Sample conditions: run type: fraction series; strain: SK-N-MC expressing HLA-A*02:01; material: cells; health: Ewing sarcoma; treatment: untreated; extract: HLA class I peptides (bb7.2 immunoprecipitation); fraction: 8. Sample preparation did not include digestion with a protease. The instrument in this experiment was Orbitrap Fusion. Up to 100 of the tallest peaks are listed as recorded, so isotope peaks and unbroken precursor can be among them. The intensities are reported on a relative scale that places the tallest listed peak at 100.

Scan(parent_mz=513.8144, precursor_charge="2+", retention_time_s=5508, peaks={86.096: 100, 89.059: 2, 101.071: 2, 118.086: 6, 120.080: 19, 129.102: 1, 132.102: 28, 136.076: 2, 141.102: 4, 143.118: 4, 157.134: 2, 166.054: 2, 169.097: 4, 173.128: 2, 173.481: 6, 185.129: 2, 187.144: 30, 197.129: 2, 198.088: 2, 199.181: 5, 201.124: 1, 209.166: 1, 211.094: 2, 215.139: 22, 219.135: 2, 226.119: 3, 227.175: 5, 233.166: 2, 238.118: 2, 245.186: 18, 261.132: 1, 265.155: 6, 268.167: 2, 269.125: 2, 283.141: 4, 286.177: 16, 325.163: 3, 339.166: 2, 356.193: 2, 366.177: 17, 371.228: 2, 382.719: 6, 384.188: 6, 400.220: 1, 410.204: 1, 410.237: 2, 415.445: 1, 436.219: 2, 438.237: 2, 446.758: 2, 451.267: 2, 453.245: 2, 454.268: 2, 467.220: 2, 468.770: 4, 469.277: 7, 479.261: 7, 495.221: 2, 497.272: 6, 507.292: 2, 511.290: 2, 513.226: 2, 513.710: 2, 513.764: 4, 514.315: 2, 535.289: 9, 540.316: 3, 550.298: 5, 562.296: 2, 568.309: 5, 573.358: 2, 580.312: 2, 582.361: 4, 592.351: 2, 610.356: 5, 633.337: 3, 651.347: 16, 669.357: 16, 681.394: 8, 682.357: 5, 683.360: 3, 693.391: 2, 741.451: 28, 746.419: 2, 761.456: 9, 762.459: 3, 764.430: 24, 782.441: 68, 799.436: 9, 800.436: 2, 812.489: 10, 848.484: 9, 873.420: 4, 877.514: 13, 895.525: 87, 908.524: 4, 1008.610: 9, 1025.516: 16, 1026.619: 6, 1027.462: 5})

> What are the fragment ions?
86.096 -> L/I immonium; 132.102 -> y1; 141.102 -> AP-CO internal; 157.134 -> LA-CO internal; 169.097 -> AP internal; 185.129 -> LA internal; 187.144 -> a2; 197.129 -> b2-H2O; 215.139 -> b2; 226.119 -> PAG internal; 227.175 -> y2-H2O; 245.186 -> y2; 268.167 -> b3-H2O; 283.141 -> PAGG internal; 286.177 -> b3; 384.188 -> PAGGT internal; 454.268 -> b5; 497.272 -> PAGGTL internal; 511.290 -> b6; 540.316 -> a7; 550.298 -> b7-H2O; 568.309 -> b7; 573.358 -> y6; 651.347 -> b8-H2O; 669.357 -> b8; 741.451 -> y8; 764.430 -> b9-H2O; 782.441 -> b9; 812.489 -> y9; 877.514 -> b10-H2O; 895.525 -> b10; 1026.619 -> precursor

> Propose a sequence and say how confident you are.
TLAPAGGTLLL
Confidence: 99%
Next best: none